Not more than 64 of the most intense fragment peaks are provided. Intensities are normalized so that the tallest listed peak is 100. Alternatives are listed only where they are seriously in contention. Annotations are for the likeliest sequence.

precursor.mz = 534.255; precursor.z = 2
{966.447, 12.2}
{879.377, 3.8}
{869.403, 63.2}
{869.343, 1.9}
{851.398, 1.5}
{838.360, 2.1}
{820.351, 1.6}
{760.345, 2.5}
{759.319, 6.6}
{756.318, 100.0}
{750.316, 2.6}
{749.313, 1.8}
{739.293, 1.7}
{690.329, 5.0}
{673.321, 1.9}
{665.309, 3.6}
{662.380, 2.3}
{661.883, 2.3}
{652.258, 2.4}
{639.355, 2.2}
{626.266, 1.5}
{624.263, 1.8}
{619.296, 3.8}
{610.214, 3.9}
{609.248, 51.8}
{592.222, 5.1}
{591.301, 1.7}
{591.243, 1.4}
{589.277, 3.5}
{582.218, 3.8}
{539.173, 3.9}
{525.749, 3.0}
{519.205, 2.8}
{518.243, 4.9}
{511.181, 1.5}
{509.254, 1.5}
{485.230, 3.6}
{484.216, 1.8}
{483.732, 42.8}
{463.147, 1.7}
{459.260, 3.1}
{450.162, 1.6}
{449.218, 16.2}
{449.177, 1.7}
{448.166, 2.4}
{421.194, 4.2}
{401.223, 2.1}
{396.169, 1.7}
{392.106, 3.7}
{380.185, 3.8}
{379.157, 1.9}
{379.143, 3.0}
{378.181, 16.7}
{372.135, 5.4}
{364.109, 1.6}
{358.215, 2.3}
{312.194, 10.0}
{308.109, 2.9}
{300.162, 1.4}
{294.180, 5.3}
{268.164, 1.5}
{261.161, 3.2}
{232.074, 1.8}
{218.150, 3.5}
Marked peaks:
y2 +AK	218.15
y3 +C[Carbamidomethyl]	378.18
y4 +A	449.22
y5 +C[Carbamidomethyl]	609.25
y6 +F	756.32
y7 +L	869.40
y8 +P	966.45
y8^2+	483.73
b3 +TPL	312.19
b4 +F	459.26
b5 +C[Carbamidomethyl]	619.30
b6 +A	690.33
y5-NH3	592.22
y6-NH3	739.29
b3-H2O	294.18
a5	591.30
int. C[Carbamidomethyl]A	232.07
int. LF	261.16
int. FC[Carbamidomethyl]	308.11
int. PLF	358.22
int. FC[Carbamidomethyl]A	379.14
int. C[Carbamidomethyl]AC[Carbamidomethyl]	392.11
int. LFC[Carbamidomethyl]	421.19
int. C[Carbamidomethyl]AC[Carbamidomethyl]A	463.15
int. PLFC[Carbamidomethyl]	518.24
int. FC[Carbamidomethyl]AC[Carbamidomethyl]	539.17
int. PLFC[Carbamidomethyl]A	589.28
int. PLFC[Carbamidomethyl]AC[Carbamidomethyl]	749.31
Top candidate: TPLFC[Carbamidomethyl]AC[Carbamidomethyl]AK 99%
Elemental formula: C46H74N12O13S2; Calculated mass: 1066.4940 Da; Intensity explained: 81%; Measured neutral mass: 1066.495 Da; Residues the ladder does not order: A8-K9

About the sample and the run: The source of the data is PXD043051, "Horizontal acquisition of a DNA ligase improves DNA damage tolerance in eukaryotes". Species of origin: Adineta vaga. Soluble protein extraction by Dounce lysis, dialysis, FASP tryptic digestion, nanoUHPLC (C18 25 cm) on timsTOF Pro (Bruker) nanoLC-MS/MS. Protease used: trypsin. MS/MS acquired on timsTOF Pro.